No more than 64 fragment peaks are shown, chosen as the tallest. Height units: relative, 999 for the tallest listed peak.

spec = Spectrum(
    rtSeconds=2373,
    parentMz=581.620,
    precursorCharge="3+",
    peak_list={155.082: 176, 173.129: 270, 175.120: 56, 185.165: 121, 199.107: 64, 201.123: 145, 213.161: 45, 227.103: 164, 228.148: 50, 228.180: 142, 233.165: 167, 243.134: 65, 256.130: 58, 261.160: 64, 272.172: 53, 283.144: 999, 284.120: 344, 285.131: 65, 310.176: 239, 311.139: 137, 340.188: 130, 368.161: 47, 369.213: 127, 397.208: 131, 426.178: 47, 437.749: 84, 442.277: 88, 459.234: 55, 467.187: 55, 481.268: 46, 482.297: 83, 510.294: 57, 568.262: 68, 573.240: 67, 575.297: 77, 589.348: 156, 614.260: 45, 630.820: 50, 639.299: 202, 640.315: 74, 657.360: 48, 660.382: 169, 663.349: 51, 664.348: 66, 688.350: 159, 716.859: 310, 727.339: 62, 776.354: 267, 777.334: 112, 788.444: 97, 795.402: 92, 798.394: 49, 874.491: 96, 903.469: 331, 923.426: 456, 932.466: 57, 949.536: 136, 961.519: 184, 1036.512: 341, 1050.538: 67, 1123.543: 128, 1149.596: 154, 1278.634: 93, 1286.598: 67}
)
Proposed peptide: FYGPELLFHAEEYK, probability 0.99
Elemental formula: C85H115N17O23
Theoretical neutral mass: 1741.8352 Da
Backbone bonds with an ion: 11 of 13
Neutral mass: 1741.838 Da
Residues the ladder does not order: Y13-K14
Fragment matches:
- 310.176: y2
- 568.262: y4
- 639.299: y5
- 776.354: y6
- 923.426: y7
- 1036.512: y8
- 1149.596: y9
- 575.297: y9 2+
- 1278.634: y10
- 688.350: y11 2+
- 459.234: y11 3+
- 716.859: y12 2+
- 798.394: y13 2+
- 311.139: b2
- 368.161: b3
- 630.820: y10-H2O 2+
- 283.144: a2
- 155.082: internal-GP
- 199.107: internal-PE-CO
- 227.103: internal-PE
- 233.165: internal-LF-CO
- 243.134: internal-EL
- 261.160: internal-LF
- 340.188: internal-PEL
- 397.208: internal-GPEL
- 467.187: internal-HAEE

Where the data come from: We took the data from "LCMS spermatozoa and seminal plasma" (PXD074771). The sample material stems from Equus caballus. Recorded for this sample: material: seminal plasma. Digest: trypsin. Acquisition details: instrument Q Exactive HF, fragmentation HCD.